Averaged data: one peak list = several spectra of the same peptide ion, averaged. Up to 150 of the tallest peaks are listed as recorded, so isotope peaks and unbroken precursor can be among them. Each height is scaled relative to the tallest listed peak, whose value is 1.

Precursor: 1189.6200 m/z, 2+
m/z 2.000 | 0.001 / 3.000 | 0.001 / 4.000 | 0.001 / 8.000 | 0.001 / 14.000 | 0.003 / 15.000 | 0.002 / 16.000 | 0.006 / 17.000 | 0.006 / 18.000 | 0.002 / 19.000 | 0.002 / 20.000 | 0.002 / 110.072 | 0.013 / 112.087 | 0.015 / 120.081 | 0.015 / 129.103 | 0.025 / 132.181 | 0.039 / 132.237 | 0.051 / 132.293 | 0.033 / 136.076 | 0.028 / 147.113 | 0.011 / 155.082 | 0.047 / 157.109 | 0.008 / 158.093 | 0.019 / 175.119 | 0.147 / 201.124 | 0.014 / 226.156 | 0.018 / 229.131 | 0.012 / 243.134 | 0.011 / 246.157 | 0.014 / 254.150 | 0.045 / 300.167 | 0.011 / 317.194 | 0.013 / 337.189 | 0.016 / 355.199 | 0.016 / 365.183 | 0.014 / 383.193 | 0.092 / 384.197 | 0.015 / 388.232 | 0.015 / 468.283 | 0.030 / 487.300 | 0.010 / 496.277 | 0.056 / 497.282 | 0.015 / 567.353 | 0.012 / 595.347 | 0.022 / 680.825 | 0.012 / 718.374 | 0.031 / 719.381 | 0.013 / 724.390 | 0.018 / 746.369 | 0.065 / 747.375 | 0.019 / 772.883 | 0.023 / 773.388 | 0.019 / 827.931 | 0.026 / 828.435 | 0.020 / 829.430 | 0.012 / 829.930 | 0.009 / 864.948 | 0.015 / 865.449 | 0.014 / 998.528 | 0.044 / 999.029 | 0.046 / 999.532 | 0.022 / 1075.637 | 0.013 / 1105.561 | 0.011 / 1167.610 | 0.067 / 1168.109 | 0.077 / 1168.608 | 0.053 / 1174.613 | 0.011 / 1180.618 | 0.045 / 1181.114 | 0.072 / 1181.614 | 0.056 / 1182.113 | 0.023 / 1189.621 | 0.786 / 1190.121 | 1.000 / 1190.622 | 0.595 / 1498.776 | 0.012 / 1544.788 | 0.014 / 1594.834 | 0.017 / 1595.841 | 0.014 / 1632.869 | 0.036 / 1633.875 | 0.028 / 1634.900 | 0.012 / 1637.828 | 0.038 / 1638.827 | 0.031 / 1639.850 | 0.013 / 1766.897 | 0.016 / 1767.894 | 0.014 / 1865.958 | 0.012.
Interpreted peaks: y1 175.119; y2 246.157; y3 317.194; y4 388.232; y5 487.300; y11 1075.637; y17 1632.869; y20^2+ 998.528; b2 155.082; b3 254.150; b4 383.193; b5 496.277; b6 595.347; b7 746.369; y1-H2O 157.109; y1-NH3 158.093; y2-NH3 229.131; y3-NH3 300.167; b4-H2O 365.183; a3 226.156; a4 355.199; a5 468.283; a6 567.353; a7 718.374; precursor-H2O^2+ 1180.618; precursor-NH3^2+ 1181.114; precursor^2+ 1189.621; int. EL 243.134; immonium R-NH3 112.087; immonium Y 136.076; b4 isotope 384.197; b5 isotope 497.282; a7 isotope 719.381; b7 isotope 747.375; y20^2+ isotope 999.029; y20^2+ 2nd isotope 999.532; precursor-NH3^2+ isotope 1181.614; precursor-NH3^2+ 2nd isotope 1182.113; precursor^2+ isotope 1190.121; precursor^2+ 2nd isotope 1190.622; y17 isotope 1633.875; y17 2nd isotope 1634.900
Best match: PGVELVEPTSGNTGIALAYVAAAR, carrying a sodium ion in place of a proton (+21.982 Da) at an undetermined site
Estimated confidence: very high
Close rivals: none

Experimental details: Sample organism: Escherichia coli. Frag. method: HCD.